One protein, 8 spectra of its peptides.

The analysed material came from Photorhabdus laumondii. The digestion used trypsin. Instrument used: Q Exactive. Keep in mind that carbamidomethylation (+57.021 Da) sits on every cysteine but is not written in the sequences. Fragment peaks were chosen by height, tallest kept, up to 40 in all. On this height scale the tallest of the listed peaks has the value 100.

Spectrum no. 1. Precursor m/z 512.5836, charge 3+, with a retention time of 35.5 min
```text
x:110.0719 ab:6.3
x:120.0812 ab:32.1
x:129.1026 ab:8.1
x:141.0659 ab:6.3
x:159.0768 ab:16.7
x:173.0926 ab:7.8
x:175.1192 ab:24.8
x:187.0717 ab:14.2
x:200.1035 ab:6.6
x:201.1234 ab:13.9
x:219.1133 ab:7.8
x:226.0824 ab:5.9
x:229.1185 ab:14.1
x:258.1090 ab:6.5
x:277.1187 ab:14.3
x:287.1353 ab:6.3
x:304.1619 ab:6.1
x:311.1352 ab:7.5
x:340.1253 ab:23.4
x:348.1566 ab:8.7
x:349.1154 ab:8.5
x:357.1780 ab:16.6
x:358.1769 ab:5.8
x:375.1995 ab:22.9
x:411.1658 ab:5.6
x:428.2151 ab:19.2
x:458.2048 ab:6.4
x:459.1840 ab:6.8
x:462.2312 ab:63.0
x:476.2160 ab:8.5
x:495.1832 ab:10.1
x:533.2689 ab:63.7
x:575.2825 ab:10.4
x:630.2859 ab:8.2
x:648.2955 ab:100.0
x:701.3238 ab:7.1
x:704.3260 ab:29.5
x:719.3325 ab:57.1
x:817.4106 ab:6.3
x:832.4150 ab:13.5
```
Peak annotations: y1 (175.1192); y2 (304.1619); y3 (375.1995); y4 (462.2312); y5 (533.2689); y6 (648.2955); y7 (719.3325); y8 (832.4150); b2 (229.1185); b3 (357.1780); b4 (428.2151); b5 (575.2825); b6 (704.3260); b7 (817.4106); y2-NH3 (287.1353); y6-H2O (630.2859); y7-H2O (701.3238); a2 (201.1234); int(AS-H2O) (141.0659); int(AS) (159.0768); int(AD) (187.0717); int(QA) (200.1035); int(AF) (219.1133); int(EQ) (258.1090); int(FE) (277.1187); int(AFE) (348.1566); int(EQAF) (476.2160); Imm-F (120.0812); b3 M+1 (358.1769)
Proposed sequence: VEQAFELADASAER 99%

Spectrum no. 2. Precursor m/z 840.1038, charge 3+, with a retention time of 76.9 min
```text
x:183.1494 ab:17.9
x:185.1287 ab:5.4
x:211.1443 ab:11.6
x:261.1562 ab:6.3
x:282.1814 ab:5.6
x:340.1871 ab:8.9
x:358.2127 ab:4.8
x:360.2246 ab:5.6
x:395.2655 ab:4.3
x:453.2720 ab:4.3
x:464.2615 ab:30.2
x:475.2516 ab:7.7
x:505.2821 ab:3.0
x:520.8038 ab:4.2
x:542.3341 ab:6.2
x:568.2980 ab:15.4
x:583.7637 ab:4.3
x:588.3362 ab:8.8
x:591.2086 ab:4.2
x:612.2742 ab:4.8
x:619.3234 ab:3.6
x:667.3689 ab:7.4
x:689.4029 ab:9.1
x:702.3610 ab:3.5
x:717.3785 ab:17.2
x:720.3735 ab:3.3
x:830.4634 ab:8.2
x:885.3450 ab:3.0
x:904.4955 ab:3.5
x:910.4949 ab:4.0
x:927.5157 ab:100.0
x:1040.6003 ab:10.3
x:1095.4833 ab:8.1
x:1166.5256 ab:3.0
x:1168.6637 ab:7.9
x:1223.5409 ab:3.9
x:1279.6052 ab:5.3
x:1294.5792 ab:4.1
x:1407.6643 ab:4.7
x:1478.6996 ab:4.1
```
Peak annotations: y2 (261.1562); y3 (360.2246); y4 (475.2516); y5 (588.3362); y6 (717.3785); y7 (830.4634); y8 (927.5157); y8^2 (464.2615); y9 (1040.6003); y9^2 (520.8038); y11 (1168.6637); b2 (185.1287); b3 (282.1814); b4 (395.2655); b5 (542.3341); b6 (689.4029); b8 (904.4955); b11 (1279.6052); b13 (1407.6643); b14 (1478.6996); y8-NH3 (910.4949); int(PI-CO) (183.1494); int(PI) (211.1443); int(PIE) (340.1871); int(PIF) (358.2127); int(LPIE) (453.2720); int(PIFF) (505.2821); int(PIELD) (568.2980); int(PIFFN) (619.3234); int(PIELDV) (667.3689); int(PIFFNT) (720.3735)
Proposed sequence: IAPIFFNTMEDAGALPIELDVNK 99%

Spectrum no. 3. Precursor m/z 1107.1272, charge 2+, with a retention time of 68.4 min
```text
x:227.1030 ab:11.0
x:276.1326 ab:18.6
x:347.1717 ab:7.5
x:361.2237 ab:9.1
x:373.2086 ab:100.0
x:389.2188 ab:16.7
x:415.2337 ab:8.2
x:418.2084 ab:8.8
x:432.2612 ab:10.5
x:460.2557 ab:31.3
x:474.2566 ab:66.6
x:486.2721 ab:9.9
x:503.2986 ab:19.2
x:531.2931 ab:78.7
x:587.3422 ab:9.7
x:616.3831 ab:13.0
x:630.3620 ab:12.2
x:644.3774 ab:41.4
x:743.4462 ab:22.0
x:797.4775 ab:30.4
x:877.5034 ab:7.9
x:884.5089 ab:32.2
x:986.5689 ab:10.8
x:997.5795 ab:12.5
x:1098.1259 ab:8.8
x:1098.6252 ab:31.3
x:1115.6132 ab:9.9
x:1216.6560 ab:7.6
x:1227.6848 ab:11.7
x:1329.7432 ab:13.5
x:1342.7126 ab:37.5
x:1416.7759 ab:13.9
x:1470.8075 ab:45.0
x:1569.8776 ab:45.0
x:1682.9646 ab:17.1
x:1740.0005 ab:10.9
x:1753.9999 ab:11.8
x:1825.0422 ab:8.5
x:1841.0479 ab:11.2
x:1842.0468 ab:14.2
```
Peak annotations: y3 (373.2086); y4 (474.2566); y5 (587.3422); y7 (797.4775); y8 (884.5089); y11 (1227.6848); y12 (1342.7126); y13 (1470.8075); y14 (1569.8776); y15 (1682.9646); y16 (1753.9999); y16^2 (877.5034); y17 (1825.0422); b3 (276.1326); b4 (389.2188); b5 (460.2557); b6 (531.2931); b7 (644.3774); b8 (743.4462); b10 (986.5689); b11 (1115.6132); b12 (1216.6560); b13 (1329.7432); b14 (1416.7759); b17 (1740.0005); b18 (1841.0479); a4 (361.2237); a5 (432.2612); a6 (503.2986); a7 (616.3831); p-H2O^2 (1098.1259); int(PE) (227.1030); b18 M+1 (1842.0468)
Proposed sequence: AGFLAAIVKDETISPLITPEK 99%

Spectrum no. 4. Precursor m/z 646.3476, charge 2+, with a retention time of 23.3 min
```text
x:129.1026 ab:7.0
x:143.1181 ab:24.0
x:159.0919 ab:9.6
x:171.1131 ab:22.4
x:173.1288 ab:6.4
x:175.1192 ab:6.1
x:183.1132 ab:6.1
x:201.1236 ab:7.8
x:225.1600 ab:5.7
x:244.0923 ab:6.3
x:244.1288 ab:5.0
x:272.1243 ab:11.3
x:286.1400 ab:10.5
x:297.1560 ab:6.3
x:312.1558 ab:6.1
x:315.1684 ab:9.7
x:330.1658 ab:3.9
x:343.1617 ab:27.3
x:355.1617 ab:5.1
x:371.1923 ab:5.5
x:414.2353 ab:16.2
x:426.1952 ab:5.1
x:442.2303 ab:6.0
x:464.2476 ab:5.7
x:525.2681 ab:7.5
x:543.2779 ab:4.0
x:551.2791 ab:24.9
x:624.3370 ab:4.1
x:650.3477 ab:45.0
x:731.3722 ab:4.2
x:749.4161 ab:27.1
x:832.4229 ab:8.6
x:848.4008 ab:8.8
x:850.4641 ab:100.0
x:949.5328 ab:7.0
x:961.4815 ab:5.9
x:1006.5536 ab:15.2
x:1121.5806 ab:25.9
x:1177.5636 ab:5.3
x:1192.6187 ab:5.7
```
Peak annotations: y1 (175.1192); y4 (464.2476); y5 (551.2791); y6 (650.3477); y7 (749.4161); y8 (850.4641); y9 (949.5328); y10 (1006.5536); y11 (1121.5806); y12 (1192.6187); b2 (171.1131); b3 (286.1400); b4 (343.1617); b5 (442.2303); b6 (543.2779); b6-H2O (525.2681); b7-H2O (624.3370); a2 (143.1181); a4 (315.1684); a5 (414.2353); int(ADG) (244.0923); int(DGV) (272.1243)
Proposed sequence: VADGVTVVSTSTR 99%
Apparently also in the isolation window: ISELSEEQIDK [z=2] - b2 (201.1236); b3 (330.1658); y7 (848.4008); y8 (961.4815); y10 (1177.5636)

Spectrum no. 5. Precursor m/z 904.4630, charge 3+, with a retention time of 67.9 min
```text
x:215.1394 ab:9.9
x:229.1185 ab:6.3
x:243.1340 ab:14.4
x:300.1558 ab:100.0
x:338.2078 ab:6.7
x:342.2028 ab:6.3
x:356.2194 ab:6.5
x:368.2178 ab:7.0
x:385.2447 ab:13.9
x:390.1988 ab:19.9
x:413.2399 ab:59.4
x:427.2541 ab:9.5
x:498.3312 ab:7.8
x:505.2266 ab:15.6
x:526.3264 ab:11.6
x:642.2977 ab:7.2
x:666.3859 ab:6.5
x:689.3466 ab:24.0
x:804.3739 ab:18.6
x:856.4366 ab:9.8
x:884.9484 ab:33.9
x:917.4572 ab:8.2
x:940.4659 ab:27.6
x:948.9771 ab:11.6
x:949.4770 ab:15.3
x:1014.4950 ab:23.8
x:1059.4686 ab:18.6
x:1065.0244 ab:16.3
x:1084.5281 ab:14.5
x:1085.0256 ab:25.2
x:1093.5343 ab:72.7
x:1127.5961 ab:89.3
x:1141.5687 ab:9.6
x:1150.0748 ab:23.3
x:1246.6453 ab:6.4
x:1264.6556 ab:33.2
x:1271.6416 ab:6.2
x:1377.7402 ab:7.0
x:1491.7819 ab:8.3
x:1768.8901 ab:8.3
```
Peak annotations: y3 (390.1988); y4 (505.2266); y6 (689.3466); y7 (804.3739); y8 (917.4572); y10 (1127.5961); y11 (1264.6556); y12 (1377.7402); y13 (1491.7819); y15^2 (856.4366); y16 (1768.8901); y16^2 (884.9484); y17^2 (948.9771); y18^2 (1014.4950); y19^2 (1065.0244); y20^2 (1093.5343); y21^2 (1150.0748); b3 (300.1558); b4 (413.2399); b5 (526.3264); y11-H2O (1246.6453); y17-NH3^2 (940.4659); y20-H2O^2 (1084.5281); y20-NH3^2 (1085.0256); y21-NH3^2 (1141.5687); b7-H2O (666.3859); a4 (385.2447); a5 (498.3312); int(EL-CO) (215.1394); int(VE) (229.1185); int(EL) (243.1340); int(ELL-H2O) (338.2078); int(VEL) (342.2028); int(ELL) (356.2194); y17^2 M+1 (949.4770)
Proposed sequence: AVELLGTMQGGYNIHPLIDALDNEK 99%

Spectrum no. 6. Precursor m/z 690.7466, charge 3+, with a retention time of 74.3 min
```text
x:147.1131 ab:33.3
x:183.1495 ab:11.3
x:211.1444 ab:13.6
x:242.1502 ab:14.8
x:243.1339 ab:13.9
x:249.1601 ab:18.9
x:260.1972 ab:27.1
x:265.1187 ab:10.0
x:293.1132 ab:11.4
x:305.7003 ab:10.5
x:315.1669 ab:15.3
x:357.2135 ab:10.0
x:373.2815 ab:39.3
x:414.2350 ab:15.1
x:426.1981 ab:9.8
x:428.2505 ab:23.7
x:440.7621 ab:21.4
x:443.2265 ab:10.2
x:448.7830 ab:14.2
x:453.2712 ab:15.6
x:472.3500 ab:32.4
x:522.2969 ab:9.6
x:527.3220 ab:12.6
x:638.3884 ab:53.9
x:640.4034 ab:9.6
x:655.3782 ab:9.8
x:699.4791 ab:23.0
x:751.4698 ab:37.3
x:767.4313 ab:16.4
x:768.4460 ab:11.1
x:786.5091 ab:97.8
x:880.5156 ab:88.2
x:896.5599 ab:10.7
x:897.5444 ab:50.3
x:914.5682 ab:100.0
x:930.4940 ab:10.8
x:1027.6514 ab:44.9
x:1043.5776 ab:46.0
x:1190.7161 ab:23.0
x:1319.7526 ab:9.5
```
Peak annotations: y1 (147.1131); y2 (260.1972); y3 (373.2815); y4 (472.3500); y6 (699.4791); y7 (786.5091); y8 (914.5682); y9 (1027.6514); y10 (1190.7161); y11 (1319.7526); b3 (357.2135); b4 (428.2505); b6 (638.3884); b7 (751.4698); b8 (880.5156); b8^2 (440.7621); b9 (1043.5776); b9^2 (522.2969); y8-H2O (896.5599); y8-NH3 (897.5444); y8-H2O^2 (448.7830); int(PI-CO) (183.1495); int(PI) (211.1444); int(LQ) (242.1502); int(IE) (243.1339); int(EY-CO) (265.1187); int(EY) (293.1132); int(DKA) (315.1669); int(SNIV) (414.2350); int(LQSN) (443.2265); int(PIIE) (453.2712)
Proposed sequence: LDKAPIIEYLQSNIVLLK 99%

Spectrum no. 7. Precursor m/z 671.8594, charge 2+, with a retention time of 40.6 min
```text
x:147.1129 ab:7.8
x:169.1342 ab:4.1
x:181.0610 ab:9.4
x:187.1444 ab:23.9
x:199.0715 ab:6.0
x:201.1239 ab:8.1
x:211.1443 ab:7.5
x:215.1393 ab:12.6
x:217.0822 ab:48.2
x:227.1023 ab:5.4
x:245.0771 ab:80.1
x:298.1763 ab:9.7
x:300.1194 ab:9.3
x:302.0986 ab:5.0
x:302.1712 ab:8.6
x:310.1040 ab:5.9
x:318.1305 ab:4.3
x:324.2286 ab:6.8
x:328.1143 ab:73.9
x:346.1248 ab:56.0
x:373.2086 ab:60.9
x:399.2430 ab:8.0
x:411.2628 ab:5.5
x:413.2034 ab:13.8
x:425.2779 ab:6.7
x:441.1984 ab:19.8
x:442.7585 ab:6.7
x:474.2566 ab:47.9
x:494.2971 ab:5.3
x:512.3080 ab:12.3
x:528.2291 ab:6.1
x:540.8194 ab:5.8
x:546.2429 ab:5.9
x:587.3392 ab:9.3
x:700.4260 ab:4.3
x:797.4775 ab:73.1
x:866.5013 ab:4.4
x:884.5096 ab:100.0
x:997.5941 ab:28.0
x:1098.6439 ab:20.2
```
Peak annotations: y1 (147.1129); y3 (373.2086); y4 (474.2566); y5 (587.3392); y6 (700.4260); y7 (797.4775); y7^2 (399.2430); y8 (884.5096); y8^2 (442.7585); y9 (997.5941); y10 (1098.6439); b2 (245.0771); b3 (346.1248); b5 (546.2429); y8-H2O (866.5013); y10-H2O^2 (540.8194); b3-H2O (328.1143); b4-H2O (441.1984); b5-H2O (528.2291); a2 (217.0822); a3 (318.1305); int(TI-CO) (187.1444); int(IS) (201.1239); int(PL) (211.1443); int(TI) (215.1393); int(PE) (227.1023); int(ISP) (298.1763); int(TIS) (302.1712); int(PLI) (324.2286); int(ISPL) (411.2628); int(PLIT) (425.2779)
Proposed sequence: DETISPLITPEK 99%

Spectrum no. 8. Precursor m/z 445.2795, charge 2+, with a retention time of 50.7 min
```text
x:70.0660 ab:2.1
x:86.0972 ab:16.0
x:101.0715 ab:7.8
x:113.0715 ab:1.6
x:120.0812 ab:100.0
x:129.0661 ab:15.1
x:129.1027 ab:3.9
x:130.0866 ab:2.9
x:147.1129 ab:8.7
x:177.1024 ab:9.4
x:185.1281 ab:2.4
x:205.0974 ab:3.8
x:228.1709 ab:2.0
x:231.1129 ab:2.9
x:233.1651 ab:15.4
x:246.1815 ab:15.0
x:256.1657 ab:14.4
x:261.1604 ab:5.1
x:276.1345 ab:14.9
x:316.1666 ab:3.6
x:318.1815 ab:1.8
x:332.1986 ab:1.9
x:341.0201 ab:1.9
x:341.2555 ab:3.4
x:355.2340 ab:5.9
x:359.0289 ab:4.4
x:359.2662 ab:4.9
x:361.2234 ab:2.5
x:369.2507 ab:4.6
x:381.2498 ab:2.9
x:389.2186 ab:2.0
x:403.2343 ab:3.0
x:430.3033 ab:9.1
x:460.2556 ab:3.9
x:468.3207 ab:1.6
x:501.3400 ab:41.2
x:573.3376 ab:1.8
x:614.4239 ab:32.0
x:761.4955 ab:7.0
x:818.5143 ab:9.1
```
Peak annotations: y1 (147.1129); y2 (246.1815); y3 (359.2662); y4 (430.3033); y5 (501.3400); y6 (614.4239); y7 (761.4955); y7^2 (381.2498); y8 (818.5143); b2 (129.0661); b3 (276.1345); b4 (389.2186); b5 (460.2556); y1-H2O (129.1027); y1-NH3 (130.0866); y2-H2O (228.1709); y3-H2O (341.2555); a2 (101.0715); a4 (361.2234); int(GF-CO) (177.1024); int(LA) (185.1281); int(GF) (205.0974); int(FL-CO) (233.1651); int(LAA) (256.1657); int(FL) (261.1604); int(GFL) (318.1815); int(FLA) (332.1986); int(AAIV) (355.2340); int(LAAI) (369.2507); int(FLAA) (403.2343); Imm-L/I (86.0972); Imm-F (120.0812)
Proposed sequence: AGFLAAIVK 99%

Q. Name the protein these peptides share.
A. Aconitate hydratase B (acnB, A0A6L9JHQ3).

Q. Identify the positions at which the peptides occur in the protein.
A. AGFLAAIVK (65-73), AGFLAAIVKDETISPLITPEK (65-85), DETISPLITPEK (74-85), AVELLGTMQGGYNIHPLIDALDNEK (86-110), IAPIFFNTMEDAGALPIELDVNK (278-300), VEQAFELADASAER (589-602), LDKAPIIEYLQSNIVLLK (611-628), VADGVTVVSTSTR (779-791).

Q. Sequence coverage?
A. Coverage: 114 of 865 residues, 13%.